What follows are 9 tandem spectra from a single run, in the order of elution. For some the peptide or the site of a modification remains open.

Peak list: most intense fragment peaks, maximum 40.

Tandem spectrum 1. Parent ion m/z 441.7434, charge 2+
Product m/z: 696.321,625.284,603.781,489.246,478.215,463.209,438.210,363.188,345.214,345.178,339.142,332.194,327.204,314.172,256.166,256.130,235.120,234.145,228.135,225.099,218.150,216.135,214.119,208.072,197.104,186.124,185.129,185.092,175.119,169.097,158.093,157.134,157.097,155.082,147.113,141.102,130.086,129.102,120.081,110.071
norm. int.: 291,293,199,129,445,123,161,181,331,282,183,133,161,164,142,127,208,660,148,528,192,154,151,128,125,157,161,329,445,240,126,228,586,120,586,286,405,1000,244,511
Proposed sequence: SHNVLNAK
Posterior probability: 99%
Fragment ions:
147.113: y1
218.150: y2
332.194: y3
225.099: b2
339.142: b3
438.210: b4
129.102: y1-18
130.086: y1-17
197.104: a2
327.204: int(NVL)
110.071: imm(H)

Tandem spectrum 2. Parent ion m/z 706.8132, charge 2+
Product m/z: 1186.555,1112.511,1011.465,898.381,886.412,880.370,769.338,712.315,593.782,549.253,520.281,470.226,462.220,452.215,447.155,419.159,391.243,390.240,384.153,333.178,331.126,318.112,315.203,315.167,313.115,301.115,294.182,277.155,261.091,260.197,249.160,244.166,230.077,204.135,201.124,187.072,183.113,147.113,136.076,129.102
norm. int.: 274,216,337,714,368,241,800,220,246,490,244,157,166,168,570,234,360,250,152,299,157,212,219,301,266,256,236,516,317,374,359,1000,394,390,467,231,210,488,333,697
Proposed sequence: AN(deam)NTLEGYSEEGK
Posterior probability: 98%
Fragment ions:
147.113: y1
204.135: y2
333.178: y3
462.220: y4
549.253: y5
712.315: y6
769.338: y7
898.381: y8
1011.465: y9
1112.511: y10
187.072: b2
301.115: b3
129.102: y1-18
315.167: y3-18
880.370: y8-18
384.153: b4-18
230.077: int(N(deam)N)
313.115: int(N(deam)NT-18)
331.126: int(N(deam)NT)
136.076: imm(Y)

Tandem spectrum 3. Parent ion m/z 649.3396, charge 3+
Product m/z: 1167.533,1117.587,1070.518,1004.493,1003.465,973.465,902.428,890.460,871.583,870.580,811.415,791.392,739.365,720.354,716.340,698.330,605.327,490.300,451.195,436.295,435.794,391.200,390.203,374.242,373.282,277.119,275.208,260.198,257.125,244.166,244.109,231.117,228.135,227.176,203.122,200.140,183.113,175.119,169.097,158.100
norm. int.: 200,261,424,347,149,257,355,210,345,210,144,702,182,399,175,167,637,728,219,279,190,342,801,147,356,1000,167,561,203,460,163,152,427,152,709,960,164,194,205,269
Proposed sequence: MVQQQTILNVADN(deam)SGAKK
Posterior probability: 99%
Fragment ions:
275.208: y2
490.300: y5
605.327: y6
720.354: y7
791.392: y8
890.460: y9
1117.587: y11
231.117: b2
716.340: b6
698.330: b6-18
811.415: b7-18
203.122: a2

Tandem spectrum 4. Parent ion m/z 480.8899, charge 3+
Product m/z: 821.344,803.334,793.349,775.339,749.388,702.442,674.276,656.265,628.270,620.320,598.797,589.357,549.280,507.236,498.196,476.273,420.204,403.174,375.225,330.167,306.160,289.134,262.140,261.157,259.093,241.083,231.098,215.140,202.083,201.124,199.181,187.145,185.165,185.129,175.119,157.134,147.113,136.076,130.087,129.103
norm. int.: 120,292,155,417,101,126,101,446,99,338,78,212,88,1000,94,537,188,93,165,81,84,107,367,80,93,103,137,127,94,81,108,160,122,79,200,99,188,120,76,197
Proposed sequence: EDDRTGFLSNMR
Posterior probability: 99%
Fragment ions:
175.119: y1
306.160: y2
420.204: y3
507.236: y4
620.320: y5
598.797: y10^2
674.276: b6
821.344: b7
289.134: y2-17
403.174: y3-17
498.196: b4-18
656.265: b6-18
803.334: b7-18
793.349: a7
201.124: int(LS)
202.083: int(SN)

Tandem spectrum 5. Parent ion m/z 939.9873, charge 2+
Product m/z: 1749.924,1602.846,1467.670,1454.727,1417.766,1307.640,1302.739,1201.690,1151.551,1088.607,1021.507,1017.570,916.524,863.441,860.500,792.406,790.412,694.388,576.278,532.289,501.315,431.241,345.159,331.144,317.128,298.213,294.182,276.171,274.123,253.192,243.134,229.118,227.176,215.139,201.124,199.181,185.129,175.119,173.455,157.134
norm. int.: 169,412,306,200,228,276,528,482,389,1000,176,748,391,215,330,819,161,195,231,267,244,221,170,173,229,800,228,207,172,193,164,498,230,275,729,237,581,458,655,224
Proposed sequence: LAIIC(cam)GVSNSAPYTHFK at M+1
Posterior probability: 99%
Fragment ions:
294.182: y2
431.241: y3
532.289: y4
792.406: y6
863.441: y7
1151.551: y10
576.278: y10^2
1307.640: y12
1467.670: y13
185.129: b2
298.213: b3
276.171: y2-18
157.134: a2
317.128: int(C(cam)GV)
331.144: int(IC(cam)G)

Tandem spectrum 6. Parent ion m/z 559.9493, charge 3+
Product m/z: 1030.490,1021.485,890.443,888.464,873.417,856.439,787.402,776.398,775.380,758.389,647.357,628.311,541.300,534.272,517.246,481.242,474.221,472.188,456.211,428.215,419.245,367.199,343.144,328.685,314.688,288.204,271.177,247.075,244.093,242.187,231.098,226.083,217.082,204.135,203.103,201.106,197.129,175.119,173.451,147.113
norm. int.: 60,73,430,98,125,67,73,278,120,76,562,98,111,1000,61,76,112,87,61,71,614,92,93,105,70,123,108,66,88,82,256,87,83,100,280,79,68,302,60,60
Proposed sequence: IKTDTPMNELDMLR at M+1
Posterior probability: 99%
Fragment ions:
175.119: y1
288.204: y2
419.245: y3
534.272: y4
647.357: y5
776.398: y6
890.443: y7
1021.485: y8
242.187: b2
328.685: b6^2
787.402: b7
1030.490: b9
271.177: y2-17
517.246: y4-17
758.389: y6-18
873.417: y7-17
541.300: b5-18
217.082: int(TD)
226.083: int(NE-18)
244.093: int(NE)
247.075: int(DM)
343.144: int(PMN)
472.188: int(PMNE)

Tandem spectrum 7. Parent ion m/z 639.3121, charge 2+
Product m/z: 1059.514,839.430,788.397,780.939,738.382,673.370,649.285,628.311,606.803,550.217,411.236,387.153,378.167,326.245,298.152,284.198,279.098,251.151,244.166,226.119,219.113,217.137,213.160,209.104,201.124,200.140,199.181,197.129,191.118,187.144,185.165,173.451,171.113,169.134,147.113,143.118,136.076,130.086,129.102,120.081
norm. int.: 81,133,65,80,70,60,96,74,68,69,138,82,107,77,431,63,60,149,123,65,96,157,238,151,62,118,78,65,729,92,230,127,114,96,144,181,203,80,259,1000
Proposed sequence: AFDGVDYVIHAA
Posterior probability: 85%
Fragment ions:
298.152: y3
411.236: y4
673.370: y6
788.397: y7
1059.514: y10
219.113: b2
191.118: a2
185.165: int(VI-28)
209.104: int(HA)
213.160: int(VI)
251.151: int(IH)
279.098: int(DY)
378.167: int(VDY)
387.153: int(DGVD)
120.081: imm(F)
136.076: imm(Y)

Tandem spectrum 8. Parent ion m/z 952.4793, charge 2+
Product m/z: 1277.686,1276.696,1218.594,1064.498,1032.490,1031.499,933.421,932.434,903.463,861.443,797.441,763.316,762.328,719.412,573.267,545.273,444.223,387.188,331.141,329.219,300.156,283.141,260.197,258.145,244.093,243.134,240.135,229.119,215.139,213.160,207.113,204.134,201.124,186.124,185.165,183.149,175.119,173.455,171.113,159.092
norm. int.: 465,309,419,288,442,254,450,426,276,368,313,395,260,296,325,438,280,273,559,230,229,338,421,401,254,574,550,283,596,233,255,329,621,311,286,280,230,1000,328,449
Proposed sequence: LESGWISVVGIADEEN(deam)GK
Posterior probability: 75%
Alternatives: LESGWISVVGIADEENGK at M+1 (10%)
The 1 Da shift has two readings: isotope or deamidation.
Fragment ions, assuming the first:
204.134: y2
763.316: y7
933.421: y9
1032.490: y10
1218.594: y12
243.134: b2
387.188: b4
573.267: b5
186.124: y2-18
215.139: a2
545.273: a5
300.156: int(IAD)
331.141: int(SGW)
444.223: int(SGWI)
159.092: imm(W)

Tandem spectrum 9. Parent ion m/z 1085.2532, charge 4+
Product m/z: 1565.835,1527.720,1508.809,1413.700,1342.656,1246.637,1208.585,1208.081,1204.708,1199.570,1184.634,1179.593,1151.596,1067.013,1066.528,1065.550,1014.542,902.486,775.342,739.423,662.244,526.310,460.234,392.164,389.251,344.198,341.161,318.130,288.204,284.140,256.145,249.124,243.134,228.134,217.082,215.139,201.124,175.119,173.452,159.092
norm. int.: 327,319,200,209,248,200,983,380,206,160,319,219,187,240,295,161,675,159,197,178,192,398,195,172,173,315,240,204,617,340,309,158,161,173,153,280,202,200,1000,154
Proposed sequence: GTQDNYFINFESEYTLPWGFSAELNAYNYYNVHNKK at M+1
Posterior probability: 65%
Alternatives: GTQDNYFIN(deam)FESEYTLPWGFSAELNAYNYYNVHNKK (10%); GTQDN(deam)YFINFESEYTLPWGFSAELNAYNYYNVHNKK (10%)
The 1 Da shift has two readings: isotope or deamidation.
Fragment ions, assuming the first:
389.251: y3
526.310: y4
739.423: y6
902.486: y7
1065.550: y8
1179.593: y9
1342.656: y10
1413.700: y11
1208.081: y20^2
1199.570: y20-17^2
662.244: b6-17
341.161: int(PWG)
159.092: imm(W)
1208.585: y20^2 M+1

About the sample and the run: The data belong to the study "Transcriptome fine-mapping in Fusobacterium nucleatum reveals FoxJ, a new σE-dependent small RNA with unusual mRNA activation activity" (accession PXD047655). The biological material was derived from Fusobacterium nucleatum subsp. nucleatum ATCC 23726. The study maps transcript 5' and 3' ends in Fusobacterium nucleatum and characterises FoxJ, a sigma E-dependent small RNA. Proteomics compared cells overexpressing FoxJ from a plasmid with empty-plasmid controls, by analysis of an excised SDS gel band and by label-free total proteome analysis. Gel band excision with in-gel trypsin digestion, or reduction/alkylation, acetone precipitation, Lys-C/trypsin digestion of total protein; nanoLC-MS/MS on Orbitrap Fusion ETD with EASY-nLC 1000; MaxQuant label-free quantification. The sample: strain: ATCC 23726; material: cells; genome: NZ_CP028109.1. Cleaved with trypsin. Setup: Orbitrap Fusion, HCD.